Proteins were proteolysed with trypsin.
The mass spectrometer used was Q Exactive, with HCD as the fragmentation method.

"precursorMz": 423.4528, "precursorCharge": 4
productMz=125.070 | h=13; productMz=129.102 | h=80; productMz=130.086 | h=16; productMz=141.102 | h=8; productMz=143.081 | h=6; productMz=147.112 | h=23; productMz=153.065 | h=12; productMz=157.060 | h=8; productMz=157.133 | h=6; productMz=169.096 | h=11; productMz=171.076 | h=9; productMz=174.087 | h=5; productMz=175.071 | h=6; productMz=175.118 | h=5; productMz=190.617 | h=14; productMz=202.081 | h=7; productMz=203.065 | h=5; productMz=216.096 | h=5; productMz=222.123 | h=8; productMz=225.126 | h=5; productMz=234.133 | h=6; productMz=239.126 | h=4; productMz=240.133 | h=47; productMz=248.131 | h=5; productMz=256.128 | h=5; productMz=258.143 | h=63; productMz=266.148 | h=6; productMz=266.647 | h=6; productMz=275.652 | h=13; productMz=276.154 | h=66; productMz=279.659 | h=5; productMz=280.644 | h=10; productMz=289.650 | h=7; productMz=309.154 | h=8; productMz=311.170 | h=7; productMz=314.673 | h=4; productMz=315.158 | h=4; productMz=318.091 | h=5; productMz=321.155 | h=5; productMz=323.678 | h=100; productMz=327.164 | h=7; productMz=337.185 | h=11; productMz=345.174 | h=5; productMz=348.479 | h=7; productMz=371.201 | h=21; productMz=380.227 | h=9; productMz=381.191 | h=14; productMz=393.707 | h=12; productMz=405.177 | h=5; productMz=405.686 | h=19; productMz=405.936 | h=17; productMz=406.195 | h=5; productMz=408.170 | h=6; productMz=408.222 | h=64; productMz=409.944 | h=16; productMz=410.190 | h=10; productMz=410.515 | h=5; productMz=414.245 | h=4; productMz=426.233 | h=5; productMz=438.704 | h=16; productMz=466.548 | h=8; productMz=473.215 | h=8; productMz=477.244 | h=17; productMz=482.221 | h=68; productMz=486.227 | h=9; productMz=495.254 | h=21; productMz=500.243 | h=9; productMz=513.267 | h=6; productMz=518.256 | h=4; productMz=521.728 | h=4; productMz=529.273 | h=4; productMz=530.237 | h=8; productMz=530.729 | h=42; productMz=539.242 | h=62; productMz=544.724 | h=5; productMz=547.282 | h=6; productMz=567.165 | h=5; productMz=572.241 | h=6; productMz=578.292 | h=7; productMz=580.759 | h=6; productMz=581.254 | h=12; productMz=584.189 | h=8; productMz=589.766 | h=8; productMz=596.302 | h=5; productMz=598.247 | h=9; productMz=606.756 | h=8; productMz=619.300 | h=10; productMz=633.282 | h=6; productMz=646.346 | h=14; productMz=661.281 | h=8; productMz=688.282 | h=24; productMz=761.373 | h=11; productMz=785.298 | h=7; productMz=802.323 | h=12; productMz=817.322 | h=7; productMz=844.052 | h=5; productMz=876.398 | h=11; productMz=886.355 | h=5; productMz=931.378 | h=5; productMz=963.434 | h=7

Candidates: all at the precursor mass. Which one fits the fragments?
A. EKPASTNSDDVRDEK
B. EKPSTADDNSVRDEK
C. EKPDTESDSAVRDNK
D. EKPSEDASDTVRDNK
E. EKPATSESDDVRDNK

A, namely EKPASTNSDDVRDEK. Matched b and y ions stand at 17 for A, 7 for B, 4 for C, 4 for D and 8 for E.

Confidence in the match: 0.99
Identified fragments: 129.102 -> y1-H2O | 130.086 -> y1-NH3 | 147.112 -> y1 | 169.096 -> b3-H2O²⁺ | 174.087 -> int. NS-CO | 175.071 -> int. SD-CO | 202.081 -> int. NS | 203.065 -> int. SD | 216.096 -> int. TN | 240.133 -> b2-H2O | 248.131 -> b5-H2O²⁺ | 256.128 -> int. PAS | 258.143 -> b2 | 276.154 -> y2 | 314.673 -> y5-H2O²⁺ | 318.091 -> int. SDD | 323.678 -> y5²⁺ | 337.185 -> b3-H2O | 371.201 -> int. DVR | 381.191 -> y6²⁺ | 408.222 -> b4-H2O | 426.233 -> b4 | 438.704 -> y7²⁺ | 473.215 -> y8-H2O²⁺ | 482.221 -> y8²⁺ | 486.227 -> int. DDVR | 495.254 -> b5-H2O | 500.243 -> int. VRDE | 513.267 -> b5 | 529.273 -> y4-H2O | 530.237 -> y9-H2O²⁺ | 530.729 -> y9-NH3²⁺ | 539.242 -> y9²⁺ | 547.282 -> y4 | 580.759 -> y10-H2O²⁺ | 581.254 -> y10-NH3²⁺ | 589.766 -> y10²⁺ | 596.302 -> b6-H2O | 633.282 -> y11²⁺ | 646.346 -> y5 | 761.373 -> y6 | 876.398 -> y7 | 963.434 -> y8